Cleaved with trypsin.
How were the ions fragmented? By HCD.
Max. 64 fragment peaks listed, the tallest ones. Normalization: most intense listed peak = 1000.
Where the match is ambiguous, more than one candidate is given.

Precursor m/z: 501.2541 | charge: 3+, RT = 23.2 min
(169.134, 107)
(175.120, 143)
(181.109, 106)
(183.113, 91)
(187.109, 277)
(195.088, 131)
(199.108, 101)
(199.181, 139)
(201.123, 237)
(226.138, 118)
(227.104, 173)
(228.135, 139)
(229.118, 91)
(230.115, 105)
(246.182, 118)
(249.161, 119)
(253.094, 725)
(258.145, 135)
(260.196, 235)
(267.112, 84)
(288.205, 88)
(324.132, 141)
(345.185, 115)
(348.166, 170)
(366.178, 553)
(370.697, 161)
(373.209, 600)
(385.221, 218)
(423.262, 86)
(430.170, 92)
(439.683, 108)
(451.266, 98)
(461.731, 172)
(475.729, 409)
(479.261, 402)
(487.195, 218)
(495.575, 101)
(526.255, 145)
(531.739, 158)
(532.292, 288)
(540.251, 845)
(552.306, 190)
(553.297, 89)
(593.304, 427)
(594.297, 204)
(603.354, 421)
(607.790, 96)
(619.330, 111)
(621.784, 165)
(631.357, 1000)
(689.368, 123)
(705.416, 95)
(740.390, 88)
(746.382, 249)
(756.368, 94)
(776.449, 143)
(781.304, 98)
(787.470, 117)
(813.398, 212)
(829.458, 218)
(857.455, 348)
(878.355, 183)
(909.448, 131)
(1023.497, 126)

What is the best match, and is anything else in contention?
HDLINYGHEYIK
Posterior probability: 99%

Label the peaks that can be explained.
540.251 → b9 2+
253.094 → b2
366.178 → b3
593.304 → b5
475.729 → b8 2+
479.261 → b4
746.382 → y6
201.123 → int. DL-CO
260.196 → y2
487.195 → int. YGHE
813.398 → b7
552.306 → y4
348.166 → b3-H2O
621.784 → b10 2+
531.739 → b9-NH3 2+
324.132 → int. GHE
228.135 → int. IN
909.448 → y7
195.088 → int. GH
1023.497 → y8
689.368 → y5
345.185 → y5 2+
495.575 → precursor-NH3 3+
451.266 → a4
756.368 → b6
430.170 → int. HEY
229.118 → int. DL
423.262 → y3
267.112 → int. HE

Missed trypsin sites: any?
The peptide contains none.

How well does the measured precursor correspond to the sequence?
Compared with the calculated m/z (501.2527), the error amounts to +2.9 ppm.